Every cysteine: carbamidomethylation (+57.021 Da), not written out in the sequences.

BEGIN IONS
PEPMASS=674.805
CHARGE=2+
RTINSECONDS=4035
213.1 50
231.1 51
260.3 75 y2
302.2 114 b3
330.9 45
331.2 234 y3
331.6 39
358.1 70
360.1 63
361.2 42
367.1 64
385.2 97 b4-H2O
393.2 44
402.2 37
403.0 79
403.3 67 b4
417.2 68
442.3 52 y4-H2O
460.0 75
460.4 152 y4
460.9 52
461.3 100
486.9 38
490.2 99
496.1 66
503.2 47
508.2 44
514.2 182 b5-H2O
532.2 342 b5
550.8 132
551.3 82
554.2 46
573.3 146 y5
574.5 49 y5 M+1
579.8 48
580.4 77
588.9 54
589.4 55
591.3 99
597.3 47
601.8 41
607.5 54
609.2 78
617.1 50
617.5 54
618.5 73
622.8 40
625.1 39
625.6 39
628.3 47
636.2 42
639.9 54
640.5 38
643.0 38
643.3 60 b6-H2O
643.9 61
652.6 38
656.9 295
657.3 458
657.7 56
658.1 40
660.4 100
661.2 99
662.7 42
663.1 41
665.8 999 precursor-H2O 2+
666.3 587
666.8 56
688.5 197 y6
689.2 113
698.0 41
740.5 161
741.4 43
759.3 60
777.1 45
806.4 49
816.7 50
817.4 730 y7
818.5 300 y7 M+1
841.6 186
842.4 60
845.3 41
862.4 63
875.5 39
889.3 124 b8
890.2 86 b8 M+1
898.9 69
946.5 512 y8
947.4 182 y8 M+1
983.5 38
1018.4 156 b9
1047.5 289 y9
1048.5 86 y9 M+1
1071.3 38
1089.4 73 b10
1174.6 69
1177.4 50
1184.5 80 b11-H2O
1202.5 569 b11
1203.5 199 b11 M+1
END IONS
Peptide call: GDETEEDLEALK
Match confidence: 0.99
Formula: C55H89N13O26
Theoretical neutral mass: 1347.6042 Da
Share of listed intensity explained: 52%
Cleavages seen: 9 of 11
Protein: 4-hydroxy-3-methylbut-2-en-1-yl diphosphate synthase (ferredoxin), chloroplastic (AB1Y20_000361, A0AB34K8B9)
Protein's organism: Prymnesium parvum

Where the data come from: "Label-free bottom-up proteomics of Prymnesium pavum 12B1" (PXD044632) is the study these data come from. The sample was obtained from Prymnesium parvum. Experimental condition: strain: 12B1; material: lyophilized cell pellet; extract: tryptic peptides (urea/SDS lysate). Peptides were generated by digestion with trypsin. MS/MS on Orbitrap Fusion, fragmentation by CID. The fragment scans are low resolution (about ±0.5 m/z).